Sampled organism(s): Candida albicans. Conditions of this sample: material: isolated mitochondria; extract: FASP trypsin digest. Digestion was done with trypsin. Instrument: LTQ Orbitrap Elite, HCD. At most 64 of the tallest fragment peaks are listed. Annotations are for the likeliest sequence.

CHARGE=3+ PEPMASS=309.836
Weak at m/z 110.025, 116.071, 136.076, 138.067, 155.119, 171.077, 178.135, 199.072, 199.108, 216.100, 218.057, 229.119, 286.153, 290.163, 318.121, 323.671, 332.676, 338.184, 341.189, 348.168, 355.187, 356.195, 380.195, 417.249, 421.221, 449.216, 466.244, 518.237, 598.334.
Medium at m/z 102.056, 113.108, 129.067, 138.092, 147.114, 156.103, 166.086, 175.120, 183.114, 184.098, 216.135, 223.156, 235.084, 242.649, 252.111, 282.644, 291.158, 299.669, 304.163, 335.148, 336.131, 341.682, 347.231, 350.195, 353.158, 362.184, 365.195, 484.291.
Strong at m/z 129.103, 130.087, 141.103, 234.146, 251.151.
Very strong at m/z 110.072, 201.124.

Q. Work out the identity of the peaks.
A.
110.072,immonium H
129.103,y1-18
130.087,y1-17
147.114,y1
201.124,a2
216.100,internal-TN
216.135,y2-18
223.156,internal-HL-28
229.119,b2
234.146,y2
242.649,y4^2+
251.151,internal-HL
252.111,internal-NH
291.158,y5-17^2+
299.669,y5^2+
304.163,precursor-17^3+
335.148,internal-TNH-18
338.184,internal-HLS
341.189,y6-18^2+
341.682,y6-17^2+
347.231,y3
350.195,y6^2+
353.158,internal-TNH
365.195,internal-NHL
466.244,internal-LTNH
484.291,y4
598.334,y5

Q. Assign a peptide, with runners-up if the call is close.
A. DLTNHLSK
Match confidence: almost certain